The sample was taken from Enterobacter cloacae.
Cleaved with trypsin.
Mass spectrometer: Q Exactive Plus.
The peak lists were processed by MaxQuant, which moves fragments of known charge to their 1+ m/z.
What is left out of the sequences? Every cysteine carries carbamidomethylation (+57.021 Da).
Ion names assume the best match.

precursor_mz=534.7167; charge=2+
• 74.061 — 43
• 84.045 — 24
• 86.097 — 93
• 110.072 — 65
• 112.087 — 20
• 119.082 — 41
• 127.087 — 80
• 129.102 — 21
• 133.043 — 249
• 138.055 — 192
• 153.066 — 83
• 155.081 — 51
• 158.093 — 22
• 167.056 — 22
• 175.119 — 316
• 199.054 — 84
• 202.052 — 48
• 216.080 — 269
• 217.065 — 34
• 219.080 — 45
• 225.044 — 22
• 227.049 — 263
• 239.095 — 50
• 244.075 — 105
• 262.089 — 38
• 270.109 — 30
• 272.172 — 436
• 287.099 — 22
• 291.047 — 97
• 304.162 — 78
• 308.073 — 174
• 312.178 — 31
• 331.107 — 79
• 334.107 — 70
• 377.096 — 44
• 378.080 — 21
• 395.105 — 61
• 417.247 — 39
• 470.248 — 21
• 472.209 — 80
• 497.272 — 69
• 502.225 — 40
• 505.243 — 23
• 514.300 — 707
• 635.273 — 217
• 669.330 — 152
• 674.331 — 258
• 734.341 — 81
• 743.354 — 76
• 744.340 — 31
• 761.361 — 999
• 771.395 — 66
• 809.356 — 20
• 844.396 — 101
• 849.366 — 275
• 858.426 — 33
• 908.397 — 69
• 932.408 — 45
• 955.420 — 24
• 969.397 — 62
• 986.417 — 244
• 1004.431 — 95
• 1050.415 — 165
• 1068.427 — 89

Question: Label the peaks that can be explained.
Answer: 175.119 = y1 | 304.162 = y2 | 417.247 = y3 | 514.300 = y4 | 674.331 = y5 | 761.361 = y6 | 908.397 = y7 | 308.073 = b2 | 395.105 = b3 | 158.093 = y1-NH3 | 497.272 = y4-NH3 | 743.354 = y6-H2O | 744.340 = y6-NH3 | 844.396 = y7-CH4SO | 244.075 = b2-CH4SO | 331.107 = b3-CH4SO | 377.096 = b3-H2O | 133.043 = a1 | 1068.427 = p | 84.045 = imm(E-H2O) | 86.097 = imm(L/I) | 112.087 = imm(R-NH3)

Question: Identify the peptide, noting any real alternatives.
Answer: CM(ox)SCPLER - very strong

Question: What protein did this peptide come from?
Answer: Arginine deiminase (arcA_2, A0A144J8V4), residues 396 to 403 (not unique: other genes encoding it, 3).

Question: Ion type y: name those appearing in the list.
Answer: y1, y2, y3, y4, y5, y6 and y7.

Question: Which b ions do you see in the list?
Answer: b2 and b3.

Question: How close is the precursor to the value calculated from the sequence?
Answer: The calculated value is m/z 534.7172, and the resulting error is -0.9 ppm.